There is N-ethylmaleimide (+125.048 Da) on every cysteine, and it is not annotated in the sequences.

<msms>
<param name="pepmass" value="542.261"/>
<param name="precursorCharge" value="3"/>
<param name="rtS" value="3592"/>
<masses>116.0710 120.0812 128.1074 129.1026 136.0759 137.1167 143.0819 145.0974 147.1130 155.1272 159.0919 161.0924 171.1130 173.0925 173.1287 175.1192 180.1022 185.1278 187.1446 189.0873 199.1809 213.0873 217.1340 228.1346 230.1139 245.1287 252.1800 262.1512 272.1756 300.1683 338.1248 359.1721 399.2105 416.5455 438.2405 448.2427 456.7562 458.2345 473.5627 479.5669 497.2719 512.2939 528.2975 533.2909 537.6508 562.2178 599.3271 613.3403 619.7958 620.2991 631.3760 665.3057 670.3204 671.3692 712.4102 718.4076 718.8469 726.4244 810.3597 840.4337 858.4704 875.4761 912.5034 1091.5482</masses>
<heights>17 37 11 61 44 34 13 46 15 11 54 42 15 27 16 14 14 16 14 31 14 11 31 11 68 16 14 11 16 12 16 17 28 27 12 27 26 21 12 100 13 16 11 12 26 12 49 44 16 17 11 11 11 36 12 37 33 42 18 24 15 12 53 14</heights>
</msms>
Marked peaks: y1 (175.1192) | y2 (262.1512) | y3 (399.2105) | y4 (512.2939) | y5 (599.3271) | y5(2+) (300.1683) | y6 (712.4102) | y7 (875.4761) | y7(2+) (438.2405) | y9 (1091.5482) | y10(2+) (619.7958) | y11(2+) (670.3204) | y12(2+) (718.8469) | y12(3+) (479.5669) | b2 (189.0873) | a2 (161.0924) | internal PTM(ox)TD (562.2178) | Y immonium (136.0759) | y10(2+) 13C (620.2991)
Putative peptide: TSPTM(ox)TDYLSLHSR (99%)
Matched intensity: 31%
Bond coverage: 11 of 13
Source protein: UDP-N-acetylglucosamine diphosphorylase (mmy, Q8IGT8)
Protein positions: 50-63
Species: Drosophila melanogaster
Observed mass: 1623.761 Da
Residues whose order the peaks leave open: T1-S2, T6-D7

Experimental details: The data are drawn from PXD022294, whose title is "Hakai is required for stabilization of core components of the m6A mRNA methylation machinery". The sample derives from Drosophila melanogaster. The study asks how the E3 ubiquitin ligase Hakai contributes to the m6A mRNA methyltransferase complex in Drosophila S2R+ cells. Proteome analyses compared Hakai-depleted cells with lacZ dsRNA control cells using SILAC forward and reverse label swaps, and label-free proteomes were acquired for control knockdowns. Experimental condition: strain: S2R+; material: cells; silac mix: Hakai knockdown (heavy) vs lacZ control knockdown (light), forward. Proteolysis was carried out with trypsin. Instrument: Q Exactive Plus (fragmentation by HCD).